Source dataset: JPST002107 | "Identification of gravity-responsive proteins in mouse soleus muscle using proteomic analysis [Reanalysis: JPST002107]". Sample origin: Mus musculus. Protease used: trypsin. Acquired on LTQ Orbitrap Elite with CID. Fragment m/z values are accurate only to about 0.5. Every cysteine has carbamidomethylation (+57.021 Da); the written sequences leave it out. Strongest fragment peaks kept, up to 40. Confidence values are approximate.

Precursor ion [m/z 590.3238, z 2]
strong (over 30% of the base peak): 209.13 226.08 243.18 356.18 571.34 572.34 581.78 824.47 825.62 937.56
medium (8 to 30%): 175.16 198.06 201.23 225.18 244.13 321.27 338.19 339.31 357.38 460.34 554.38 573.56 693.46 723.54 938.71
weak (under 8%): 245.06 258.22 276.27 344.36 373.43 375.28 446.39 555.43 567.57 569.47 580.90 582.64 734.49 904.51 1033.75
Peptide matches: {"NKITNYGIEK": "almost certain"}
Theoretical neutral mass: 1178.6295 Da
Mass error: +3.0 ppm
Matched intensity: 69%
Cleavages seen: 7 of 9
Stretches of unproven order: N1-K2, G7-I8
Matched peaks: 225.18 b(2)-H2O+, 226.08 b(2)-NH3+, 243.18 b(2)+, 258.22 y(2)-H2O+, 276.27 y(2)+, 338.19 b(3)-H2O+, 356.18 b(3)+, 357.38 b(3)+ iso1, 446.39 y(4)+, 460.34 y(8)-H2O++, 554.38 b(5)-NH3+, 571.34 b(5)+, 581.78 precursor-H2O++, 723.54 y(6)+, 734.49 b(6)+, 824.47 y(7)+, 825.62 y(7)+ iso1, 904.51 b(8)+, 937.56 y(8)+, 938.71 y(8)+ iso1, 1033.75 b(9)+